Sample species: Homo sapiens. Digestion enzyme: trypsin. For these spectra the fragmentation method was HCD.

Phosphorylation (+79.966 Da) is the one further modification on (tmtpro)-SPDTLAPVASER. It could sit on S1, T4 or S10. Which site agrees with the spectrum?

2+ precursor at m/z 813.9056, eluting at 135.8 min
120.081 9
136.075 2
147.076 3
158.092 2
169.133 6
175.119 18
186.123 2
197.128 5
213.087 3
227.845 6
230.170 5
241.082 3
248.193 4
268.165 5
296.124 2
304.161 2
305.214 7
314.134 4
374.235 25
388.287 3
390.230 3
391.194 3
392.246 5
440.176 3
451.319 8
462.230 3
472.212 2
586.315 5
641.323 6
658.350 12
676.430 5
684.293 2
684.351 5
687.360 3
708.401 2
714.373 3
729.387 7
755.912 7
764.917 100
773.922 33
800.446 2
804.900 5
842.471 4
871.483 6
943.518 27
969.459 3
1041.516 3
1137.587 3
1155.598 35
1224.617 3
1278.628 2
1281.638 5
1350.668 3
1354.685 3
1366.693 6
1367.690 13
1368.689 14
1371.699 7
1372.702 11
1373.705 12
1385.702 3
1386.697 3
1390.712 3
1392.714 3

The peptide is (tmtpro)-S(ph)PDTLAPVASER; the site is S1. The signal assigned to b3 at 684.293, y9 at 943.518 and y11 at 1155.598 is compatible with S1 and not with T4. It is S1, and not S10, that fits y6 at 658.350, y9 at 943.518 and y11 at 1155.598.

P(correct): 0.99
Identified fragments:
y1	175.119
y2	304.161
y3	391.194
y4	462.230
y6	658.350
y7	729.387
y8	842.471
y9	943.518
y11	1155.598
b1	472.212
b3	684.293
b6	969.459
y1-17	158.092
y6-17	641.323
y10-17	1041.516
y11-18	1137.587
b3-98	586.315
b4-98	687.360
b5-98	800.446
b6-98	871.483
p-98^2	764.917
p-18^2	804.900
internal PV-28	169.133
internal PV	197.128
internal PD	213.087
internal APV	268.165
internal PDT-18	296.124
internal PDT	314.134
intact tag	305.214